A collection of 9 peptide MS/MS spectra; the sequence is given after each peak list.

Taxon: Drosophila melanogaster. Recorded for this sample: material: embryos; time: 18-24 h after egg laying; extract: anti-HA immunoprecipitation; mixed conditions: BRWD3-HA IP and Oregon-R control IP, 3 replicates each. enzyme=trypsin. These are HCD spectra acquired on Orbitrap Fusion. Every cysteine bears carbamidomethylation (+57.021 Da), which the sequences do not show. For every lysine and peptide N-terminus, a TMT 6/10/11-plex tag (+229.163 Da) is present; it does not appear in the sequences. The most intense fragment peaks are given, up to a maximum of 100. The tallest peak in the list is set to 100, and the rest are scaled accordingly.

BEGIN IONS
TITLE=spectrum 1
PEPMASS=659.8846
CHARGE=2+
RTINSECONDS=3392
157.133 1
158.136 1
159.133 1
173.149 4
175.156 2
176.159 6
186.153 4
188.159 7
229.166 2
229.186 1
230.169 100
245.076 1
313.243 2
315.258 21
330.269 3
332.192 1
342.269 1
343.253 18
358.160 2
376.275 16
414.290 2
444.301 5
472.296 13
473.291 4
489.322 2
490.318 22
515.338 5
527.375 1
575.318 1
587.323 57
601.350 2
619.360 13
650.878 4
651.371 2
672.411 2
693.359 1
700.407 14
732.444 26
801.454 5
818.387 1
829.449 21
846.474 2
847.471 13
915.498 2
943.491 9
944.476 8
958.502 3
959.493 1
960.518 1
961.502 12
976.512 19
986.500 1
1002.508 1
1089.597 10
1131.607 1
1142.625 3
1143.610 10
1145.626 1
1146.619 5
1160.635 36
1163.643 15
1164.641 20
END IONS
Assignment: IEDLENK
Assignment confidence: very strong
Bonds covered: 6 of 6
Peak labels:
* 230.17 = tag ion
* 587.32 = b3
* 732.44 = y4
* 490.32 = y2
* 829.45 = b5
* 315.26 = a1
* 976.51 = y6
* 343.25 = b1
* 376.28 = y1
* 700.41 = b4
* 472.30 = b2
* 847.47 = y5
* 619.36 = y3
* 943.49 = b6
* 801.45 = a5
* 444.30 = a2
* 650.88 = prec-H2O++
* 473.29 = y2-NH3
* 958.50 = y6-H2O
* 651.37 = prec-NH3++
* 672.41 = a4
* 915.50 = a6
* 601.35 = y3-H2O
* 358.16 = EDL internal
* 245.08 = ED internal
* 959.49 = y6-NH3

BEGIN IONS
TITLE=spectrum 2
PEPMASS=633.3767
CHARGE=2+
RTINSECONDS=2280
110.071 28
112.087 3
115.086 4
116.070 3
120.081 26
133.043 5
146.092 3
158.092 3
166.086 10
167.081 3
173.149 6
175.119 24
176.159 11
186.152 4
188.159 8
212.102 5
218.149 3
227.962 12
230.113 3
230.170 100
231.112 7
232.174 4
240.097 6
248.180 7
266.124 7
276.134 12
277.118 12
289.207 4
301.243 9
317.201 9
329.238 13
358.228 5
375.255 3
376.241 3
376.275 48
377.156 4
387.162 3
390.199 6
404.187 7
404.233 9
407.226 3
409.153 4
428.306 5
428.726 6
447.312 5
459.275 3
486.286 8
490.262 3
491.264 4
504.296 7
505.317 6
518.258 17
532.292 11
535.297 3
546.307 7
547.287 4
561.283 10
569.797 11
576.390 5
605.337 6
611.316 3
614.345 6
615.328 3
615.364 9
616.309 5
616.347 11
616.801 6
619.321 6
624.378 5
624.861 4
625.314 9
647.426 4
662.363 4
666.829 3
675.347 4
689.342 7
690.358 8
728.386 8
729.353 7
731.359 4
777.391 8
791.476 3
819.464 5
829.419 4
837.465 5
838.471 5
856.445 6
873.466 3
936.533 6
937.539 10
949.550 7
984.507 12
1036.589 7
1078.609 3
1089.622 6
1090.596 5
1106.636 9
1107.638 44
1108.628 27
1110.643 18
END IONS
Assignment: SSSQASLK
Assignment confidence: strong
Bonds covered: 7 of 7
Peak labels:
* 230.17 = tag ion
* 376.28 = y1
* 404.23 = b2
* 317.20 = b1
* 690.36 = b5
* 777.39 = b6
* 949.55 = y7
* 619.32 = b4
* 576.39 = y3
* 624.86 = prec-NH3++
* 662.36 = a5
* 289.21 = a1
* 647.43 = y4
* 491.26 = b3
* 376.24 = a2

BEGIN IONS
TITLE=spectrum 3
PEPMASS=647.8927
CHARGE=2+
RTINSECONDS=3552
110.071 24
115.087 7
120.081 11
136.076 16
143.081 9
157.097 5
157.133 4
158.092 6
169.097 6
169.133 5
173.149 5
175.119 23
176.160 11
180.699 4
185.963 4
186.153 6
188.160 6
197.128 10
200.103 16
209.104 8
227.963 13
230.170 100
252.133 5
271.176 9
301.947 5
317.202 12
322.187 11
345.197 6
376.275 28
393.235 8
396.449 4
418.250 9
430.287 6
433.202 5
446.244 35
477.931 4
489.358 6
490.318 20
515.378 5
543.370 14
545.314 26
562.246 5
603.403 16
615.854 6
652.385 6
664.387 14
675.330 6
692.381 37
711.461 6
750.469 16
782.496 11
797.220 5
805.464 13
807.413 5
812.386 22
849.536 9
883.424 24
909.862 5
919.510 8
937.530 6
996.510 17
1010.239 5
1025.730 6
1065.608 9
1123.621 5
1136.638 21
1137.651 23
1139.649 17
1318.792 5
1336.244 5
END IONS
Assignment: SEVFLNK
Assignment confidence: very strong
Bonds covered: 6 of 6
Peak labels:
* 230.17 = tag ion
* 692.38 = b4
* 446.24 = b2
* 376.28 = y1
* 545.31 = b3
* 490.32 = y2
* 603.40 = y3
* 750.47 = y4
* 664.39 = a4
* 805.46 = b5
* 317.20 = b1
* 120.08 = imm F
* 418.25 = a2
* 849.54 = y5
* 919.51 = b6

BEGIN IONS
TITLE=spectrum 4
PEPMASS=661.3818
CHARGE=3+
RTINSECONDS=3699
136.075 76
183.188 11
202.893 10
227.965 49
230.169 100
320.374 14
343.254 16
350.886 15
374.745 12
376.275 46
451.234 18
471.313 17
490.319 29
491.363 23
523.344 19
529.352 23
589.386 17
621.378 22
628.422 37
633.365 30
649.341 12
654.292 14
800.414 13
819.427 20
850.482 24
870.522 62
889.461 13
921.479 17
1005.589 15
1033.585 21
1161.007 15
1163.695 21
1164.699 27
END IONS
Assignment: VSIVQGGYVSSSVNK
Assignment confidence: very strong
Bonds covered: 8 of 14
Peak labels:
* 230.17 = tag ion
* 136.08 = imm Y
* 870.52 = b7
* 376.28 = y1
* 628.42 = b4
* 490.32 = y2
* 850.48 = y6
* 529.35 = b3
* 1033.59 = b8
* 589.39 = y3
* 1005.59 = a8

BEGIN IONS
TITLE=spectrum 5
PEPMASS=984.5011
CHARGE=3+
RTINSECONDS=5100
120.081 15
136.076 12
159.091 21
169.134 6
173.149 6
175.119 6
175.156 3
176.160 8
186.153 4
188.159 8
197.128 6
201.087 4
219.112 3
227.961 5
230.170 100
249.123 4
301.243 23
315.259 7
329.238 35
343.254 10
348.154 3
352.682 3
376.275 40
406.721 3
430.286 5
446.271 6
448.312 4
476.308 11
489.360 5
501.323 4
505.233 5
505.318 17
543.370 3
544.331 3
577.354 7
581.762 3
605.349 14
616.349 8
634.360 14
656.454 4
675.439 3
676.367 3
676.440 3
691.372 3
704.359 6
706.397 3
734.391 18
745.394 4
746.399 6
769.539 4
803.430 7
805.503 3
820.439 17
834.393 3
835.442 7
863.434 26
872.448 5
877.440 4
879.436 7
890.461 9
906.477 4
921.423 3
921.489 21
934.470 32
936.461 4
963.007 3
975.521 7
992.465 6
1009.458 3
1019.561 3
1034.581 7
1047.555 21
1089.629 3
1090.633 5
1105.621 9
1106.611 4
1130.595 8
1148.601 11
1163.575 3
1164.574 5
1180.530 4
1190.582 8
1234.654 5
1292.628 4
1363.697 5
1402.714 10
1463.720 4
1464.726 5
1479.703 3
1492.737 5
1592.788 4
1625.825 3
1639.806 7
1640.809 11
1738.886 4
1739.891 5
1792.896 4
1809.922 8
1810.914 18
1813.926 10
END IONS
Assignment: TVNCVSWNPVYPSLLASASDDATVR
Assignment confidence: strong
Bonds covered: 12 of 24
Peak labels:
* 230.17 = tag ion
* 159.09 = imm W
* 136.08 = imm Y
* 1402.71 = y14
* 890.46 = b6
* 1190.58 = b8
* 803.43 = b5
* 446.27 = y4
* 175.12 = y1
* 704.36 = b4
* 992.47 = y10
* 430.29 = b2
* 872.45 = b6-H2O
* 834.39 = y8
* 921.42 = y9
* 544.33 = b3
* 676.37 = a4

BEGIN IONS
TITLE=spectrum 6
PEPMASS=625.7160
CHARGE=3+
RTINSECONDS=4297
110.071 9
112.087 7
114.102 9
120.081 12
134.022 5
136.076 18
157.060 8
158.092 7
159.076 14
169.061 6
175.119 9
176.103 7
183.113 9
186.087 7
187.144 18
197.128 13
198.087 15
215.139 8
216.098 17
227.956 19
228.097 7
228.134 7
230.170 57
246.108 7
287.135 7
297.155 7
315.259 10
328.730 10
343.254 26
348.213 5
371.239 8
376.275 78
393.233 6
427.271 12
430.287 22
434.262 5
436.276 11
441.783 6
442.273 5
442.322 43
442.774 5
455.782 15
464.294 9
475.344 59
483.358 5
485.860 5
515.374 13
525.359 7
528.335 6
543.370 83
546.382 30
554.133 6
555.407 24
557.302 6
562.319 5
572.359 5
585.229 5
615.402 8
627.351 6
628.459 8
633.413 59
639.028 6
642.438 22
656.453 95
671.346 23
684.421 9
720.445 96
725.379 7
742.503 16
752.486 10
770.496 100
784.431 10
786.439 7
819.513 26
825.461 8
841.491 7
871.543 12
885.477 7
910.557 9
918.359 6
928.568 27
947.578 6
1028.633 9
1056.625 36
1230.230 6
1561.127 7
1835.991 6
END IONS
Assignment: LSLLNTGQVSSAVK
Assignment confidence: very strong
Bonds covered: 13 of 13
Peak labels:
* 770.50 = b5
* 720.45 = y5
* 656.45 = b4
* 543.37 = b3
* 376.28 = y1
* 633.41 = y4
* 475.34 = y2
* 230.17 = tag ion
* 1056.63 = b8
* 546.38 = y3
* 928.57 = b7
* 343.25 = b1
* 819.51 = y6
* 430.29 = b2
* 216.10 = NT internal
* 742.50 = a5
* 198.09 = NT-H2O internal
* 159.08 = TG internal
* 515.37 = a3
* 871.54 = b6
* 752.49 = b5-H2O
* 315.26 = a1
* 1028.63 = a8
* 910.56 = b7-H2O
* 615.40 = y4-H2O
* 628.46 = a4
* 186.09 = GQ internal
* 228.13 = LN internal
* 246.11 = SSA internal
* 287.14 = TGQ internal
* 228.10 = SSA-H2O internal
* 158.09 = GQ-CO internal
* 525.36 = b3-H2O
* 947.58 = y7

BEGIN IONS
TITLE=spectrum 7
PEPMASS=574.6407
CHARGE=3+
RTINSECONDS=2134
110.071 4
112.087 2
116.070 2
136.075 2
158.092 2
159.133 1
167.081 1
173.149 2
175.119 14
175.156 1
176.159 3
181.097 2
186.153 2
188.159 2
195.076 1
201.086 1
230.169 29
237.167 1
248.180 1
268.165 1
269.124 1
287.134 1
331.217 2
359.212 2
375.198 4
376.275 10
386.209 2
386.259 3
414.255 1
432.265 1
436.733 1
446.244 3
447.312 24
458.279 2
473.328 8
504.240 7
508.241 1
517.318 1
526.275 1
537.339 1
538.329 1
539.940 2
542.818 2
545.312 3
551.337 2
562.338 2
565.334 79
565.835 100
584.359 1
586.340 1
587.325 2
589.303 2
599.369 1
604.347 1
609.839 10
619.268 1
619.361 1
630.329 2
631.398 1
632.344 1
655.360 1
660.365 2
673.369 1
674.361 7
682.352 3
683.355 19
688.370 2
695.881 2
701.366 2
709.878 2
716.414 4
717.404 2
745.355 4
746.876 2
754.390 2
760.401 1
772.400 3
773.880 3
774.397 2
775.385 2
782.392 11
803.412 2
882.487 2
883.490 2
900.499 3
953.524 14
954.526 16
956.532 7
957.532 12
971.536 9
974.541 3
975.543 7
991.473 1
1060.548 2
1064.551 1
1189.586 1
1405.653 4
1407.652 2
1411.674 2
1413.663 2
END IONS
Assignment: ESVSNKDEAER
Assignment confidence: strong
Bonds covered: 9 of 10
Peak labels:
* 230.17 = tag ion
* 175.12 = y1
* 609.84 = b7++
* 674.36 = b8++
* 504.24 = y4
* 375.20 = y3
* 446.24 = b2
* 545.31 = b3
* 682.35 = y10++
* 701.37 = b9-NH3++
* 359.21 = b1
* 158.09 = y1-NH3
* 774.40 = b10++
* 112.09 = imm R-NH3
* 709.88 = b9++
* 331.22 = a1
* 630.33 = y9-NH3++
* 589.30 = y8++
* 287.13 = y2-NH3
* 632.34 = b4
* 517.32 = a3
* 619.27 = y5
* 604.35 = a4

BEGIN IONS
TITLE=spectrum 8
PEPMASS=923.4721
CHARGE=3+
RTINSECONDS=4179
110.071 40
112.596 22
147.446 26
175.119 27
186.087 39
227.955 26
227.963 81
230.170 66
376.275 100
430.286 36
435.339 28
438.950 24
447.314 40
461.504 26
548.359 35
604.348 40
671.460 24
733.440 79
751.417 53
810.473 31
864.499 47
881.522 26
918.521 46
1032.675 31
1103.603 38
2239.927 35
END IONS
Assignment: SLSSFLQDNQQGMGQGQGQTAK
Assignment confidence: strong
Bonds covered: 10 of 21
Peak labels:
* 376.28 = y1
* 733.44 = y5
* 230.17 = tag ion
* 751.42 = b5
* 864.50 = b6
* 918.52 = y7
* 604.35 = b4
* 447.31 = y2
* 186.09 = QG internal
* 1103.60 = y9
* 430.29 = b2
* 548.36 = y3

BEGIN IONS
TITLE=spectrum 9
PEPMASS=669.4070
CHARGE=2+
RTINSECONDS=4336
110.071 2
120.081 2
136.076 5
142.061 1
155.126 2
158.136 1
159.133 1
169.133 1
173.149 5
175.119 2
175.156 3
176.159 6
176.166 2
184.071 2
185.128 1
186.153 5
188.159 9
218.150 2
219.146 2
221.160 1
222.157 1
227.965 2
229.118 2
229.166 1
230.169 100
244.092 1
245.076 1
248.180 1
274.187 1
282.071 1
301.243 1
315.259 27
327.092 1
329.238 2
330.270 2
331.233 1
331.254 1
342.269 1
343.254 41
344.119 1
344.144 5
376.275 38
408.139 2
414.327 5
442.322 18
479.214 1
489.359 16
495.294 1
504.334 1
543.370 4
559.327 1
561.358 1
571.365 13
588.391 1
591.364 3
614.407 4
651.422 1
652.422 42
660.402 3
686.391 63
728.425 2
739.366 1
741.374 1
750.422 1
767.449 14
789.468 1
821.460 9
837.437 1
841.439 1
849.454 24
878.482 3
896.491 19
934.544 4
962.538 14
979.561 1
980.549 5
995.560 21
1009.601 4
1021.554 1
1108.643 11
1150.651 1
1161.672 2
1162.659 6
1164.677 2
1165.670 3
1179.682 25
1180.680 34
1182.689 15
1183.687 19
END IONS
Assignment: LVEDYLK
Assignment confidence: very strong
Bonds covered: 6 of 6
Peak labels:
* 230.17 = tag ion
* 686.39 = b4
* 652.42 = y3
* 343.25 = b1
* 376.28 = y1
* 315.26 = a1
* 849.45 = b5
* 995.56 = y6
* 896.49 = y5
* 442.32 = b2
* 489.36 = y2
* 962.54 = b6
* 767.45 = y4
* 571.37 = b3
* 821.46 = a5
* 414.33 = a2
* 344.14 = VED internal
* 136.08 = imm Y
* 934.54 = a6
* 543.37 = a3
* 878.48 = y5-H2O
* 660.40 = prec-H2O++
* 408.14 = EDY internal
* 229.12 = VE internal
* 245.08 = ED internal
* 750.42 = y4-NH3